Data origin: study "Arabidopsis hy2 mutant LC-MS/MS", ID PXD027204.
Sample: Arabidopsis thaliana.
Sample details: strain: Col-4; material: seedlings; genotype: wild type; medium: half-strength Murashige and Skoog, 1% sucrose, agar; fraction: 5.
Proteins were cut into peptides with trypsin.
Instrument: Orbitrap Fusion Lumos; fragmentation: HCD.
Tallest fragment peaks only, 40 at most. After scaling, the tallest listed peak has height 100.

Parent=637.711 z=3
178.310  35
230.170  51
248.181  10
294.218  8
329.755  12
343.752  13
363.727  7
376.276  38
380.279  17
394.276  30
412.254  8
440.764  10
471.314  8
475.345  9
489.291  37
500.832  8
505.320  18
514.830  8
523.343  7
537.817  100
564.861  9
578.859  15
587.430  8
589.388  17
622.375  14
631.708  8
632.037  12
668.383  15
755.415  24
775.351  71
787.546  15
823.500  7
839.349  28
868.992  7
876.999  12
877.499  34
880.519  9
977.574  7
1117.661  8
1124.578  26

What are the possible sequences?
[TMT6plex]-K[TMT6plex]VTPGSQSYEK[TMT6plex] 0.99

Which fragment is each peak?
- tag ion, 230.170
- b1²⁺, 294.218
- b2²⁺, 343.752
- y1, 376.276
- b3²⁺, 394.276
- b5²⁺, 471.314
- y2, 505.320
- b6²⁺, 514.830
- b7²⁺, 578.859
- b1, 587.430
- b8²⁺, 622.375
- parent-H2O³⁺, 631.708
- parent-NH3³⁺, 632.037
- y3, 668.383
- y4, 755.415
- b3, 787.546
- y8, 1124.578
Looks chimeric with: [TMT6plex]-DMTM[Oxidation]DPPGPHNVK[TMT6plex] [z=3] - y2 475.345, y3 589.388, y5 823.500, b5 839.349, y6 880.519, y7 977.574